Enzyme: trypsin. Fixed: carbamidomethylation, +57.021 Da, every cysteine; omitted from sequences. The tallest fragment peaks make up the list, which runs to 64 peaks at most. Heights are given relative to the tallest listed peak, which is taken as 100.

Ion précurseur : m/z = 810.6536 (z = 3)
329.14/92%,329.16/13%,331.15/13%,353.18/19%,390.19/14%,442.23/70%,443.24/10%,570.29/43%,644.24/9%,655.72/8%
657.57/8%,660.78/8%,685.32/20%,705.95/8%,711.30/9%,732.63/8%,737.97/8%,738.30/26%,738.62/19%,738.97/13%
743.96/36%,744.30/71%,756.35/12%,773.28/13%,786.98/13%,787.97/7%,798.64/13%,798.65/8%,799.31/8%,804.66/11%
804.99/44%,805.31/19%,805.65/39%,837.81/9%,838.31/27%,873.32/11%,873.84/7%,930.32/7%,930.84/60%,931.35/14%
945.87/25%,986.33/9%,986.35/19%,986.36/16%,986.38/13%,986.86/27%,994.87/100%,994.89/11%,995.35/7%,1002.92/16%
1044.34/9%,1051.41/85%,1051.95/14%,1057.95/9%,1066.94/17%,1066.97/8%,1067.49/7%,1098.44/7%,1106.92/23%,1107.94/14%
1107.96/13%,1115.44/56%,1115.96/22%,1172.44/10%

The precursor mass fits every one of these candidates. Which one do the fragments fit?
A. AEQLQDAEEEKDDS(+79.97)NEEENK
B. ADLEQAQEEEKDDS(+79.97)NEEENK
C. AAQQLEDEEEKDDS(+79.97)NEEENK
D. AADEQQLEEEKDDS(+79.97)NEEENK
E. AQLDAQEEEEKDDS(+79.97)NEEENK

Option: A; peptide: AEQLQDAEEEKDDS(+79.97)NEEENK.

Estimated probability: 99%
Assignments:
b3	329.14
y3	390.19
b4	442.23
b5	570.29
y10^2	644.24
b6	685.32
y18^3	743.96
y18^3 M+1	744.30
b7	756.35
y12^2	773.28
y19^3	786.98
precursor-H2O^3	804.66
precursor-NH3^3	804.99
y13^2	837.81
y14^2	873.32
y15^2	930.84
y16-H3PO4^2	945.87
y16-NH3^2	986.35
y16-NH3^2 M+1	986.86
y16^2	994.87
y8	1044.34
y17^2	1051.41
y18-NH3^2	1106.92
y18^2	1115.44